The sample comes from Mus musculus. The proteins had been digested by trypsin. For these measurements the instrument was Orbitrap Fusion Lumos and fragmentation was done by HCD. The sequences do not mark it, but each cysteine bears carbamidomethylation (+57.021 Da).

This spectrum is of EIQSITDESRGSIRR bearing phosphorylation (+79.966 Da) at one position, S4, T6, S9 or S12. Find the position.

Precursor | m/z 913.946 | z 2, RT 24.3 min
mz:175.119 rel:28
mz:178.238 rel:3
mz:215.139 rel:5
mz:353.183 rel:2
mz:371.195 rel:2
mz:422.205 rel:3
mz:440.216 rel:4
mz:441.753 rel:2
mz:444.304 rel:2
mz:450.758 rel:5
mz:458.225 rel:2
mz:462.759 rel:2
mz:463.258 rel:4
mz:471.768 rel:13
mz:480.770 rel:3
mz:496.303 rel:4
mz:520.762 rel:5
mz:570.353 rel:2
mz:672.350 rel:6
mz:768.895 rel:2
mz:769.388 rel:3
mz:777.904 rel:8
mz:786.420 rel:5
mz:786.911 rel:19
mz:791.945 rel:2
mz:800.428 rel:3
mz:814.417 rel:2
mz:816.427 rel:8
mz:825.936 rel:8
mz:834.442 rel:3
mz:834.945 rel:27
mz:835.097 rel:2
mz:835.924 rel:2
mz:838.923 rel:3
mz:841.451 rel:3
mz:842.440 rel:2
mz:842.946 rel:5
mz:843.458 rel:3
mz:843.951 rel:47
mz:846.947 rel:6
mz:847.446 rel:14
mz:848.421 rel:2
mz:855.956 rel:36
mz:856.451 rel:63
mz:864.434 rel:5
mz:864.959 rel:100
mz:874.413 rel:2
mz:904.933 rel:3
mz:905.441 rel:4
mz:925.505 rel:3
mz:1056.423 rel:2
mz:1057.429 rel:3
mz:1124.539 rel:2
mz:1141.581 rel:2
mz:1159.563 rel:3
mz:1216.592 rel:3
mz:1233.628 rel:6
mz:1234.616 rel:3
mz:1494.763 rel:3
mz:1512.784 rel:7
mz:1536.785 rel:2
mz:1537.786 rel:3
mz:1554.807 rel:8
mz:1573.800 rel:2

The modification is placed on S12, which gives EIQSITDESRGS[+79.9663]IRR. b10 at 1159.563 and b11 at 1216.592 can be explained by S12 but not by S9. Putting the modification on S12 matches y8++ at 520.762, b6 at 672.350 and b11 at 1216.592; putting it on T6 does not. y8++ at 520.762, b6 at 672.350 and b11 at 1216.592 will fit S12 but will not fit S4.

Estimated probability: 0.95
Annotated peaks: 864.959: precursor-H3PO4++, 175.119: y1, 471.768: y8-H3PO4++, 777.904: b14-H3PO4++, 1554.807: b14-H3PO4, 672.350: b6, 215.139: a2, 520.762: y8++, 440.216: b4-H2O, 905.441: precursor-NH3++, 904.933: precursor-H2O++, 1216.592: b11, 800.428: y14-H3PO4++, 769.388: b7-H2O, 1159.563: b10, 371.195: b3, 353.183: b3-H2O, 570.353: y5-H3PO4, 458.225: b4, 444.304: y3